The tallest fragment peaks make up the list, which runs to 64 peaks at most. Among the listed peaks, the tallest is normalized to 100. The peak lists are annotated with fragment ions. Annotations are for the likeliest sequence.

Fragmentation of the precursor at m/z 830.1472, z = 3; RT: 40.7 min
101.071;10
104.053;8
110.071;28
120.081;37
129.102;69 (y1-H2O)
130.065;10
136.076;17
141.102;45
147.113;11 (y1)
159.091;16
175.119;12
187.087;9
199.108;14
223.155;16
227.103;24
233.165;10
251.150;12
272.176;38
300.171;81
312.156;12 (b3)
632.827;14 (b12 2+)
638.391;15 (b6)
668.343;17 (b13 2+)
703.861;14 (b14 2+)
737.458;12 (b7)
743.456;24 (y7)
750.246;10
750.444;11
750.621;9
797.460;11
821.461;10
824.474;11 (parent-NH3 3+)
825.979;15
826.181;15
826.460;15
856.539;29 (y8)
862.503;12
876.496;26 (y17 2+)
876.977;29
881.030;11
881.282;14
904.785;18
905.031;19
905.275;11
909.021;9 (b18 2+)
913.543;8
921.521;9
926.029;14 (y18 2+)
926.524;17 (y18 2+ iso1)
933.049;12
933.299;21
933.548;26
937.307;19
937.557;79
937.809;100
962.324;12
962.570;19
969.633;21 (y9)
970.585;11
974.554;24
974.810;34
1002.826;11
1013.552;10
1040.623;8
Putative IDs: {"VPDVKVVPDAEDAALLLANVRGVK": 0.90}
PTMs: none
Elemental formula: C111H190N30O34
Monoisotopic mass: 2487.4061 Da
Bond coverage: 11 of 23
Protein: Uncharacterized protein (Amuc_0126, B2ULS6)

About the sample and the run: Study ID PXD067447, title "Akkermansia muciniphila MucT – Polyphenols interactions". The sample was prepared from Akkermansia muciniphila ATCC BAA-835. The protease here was trypsin. Instrument = Orbitrap Exploris 480; fragmentation = HCD.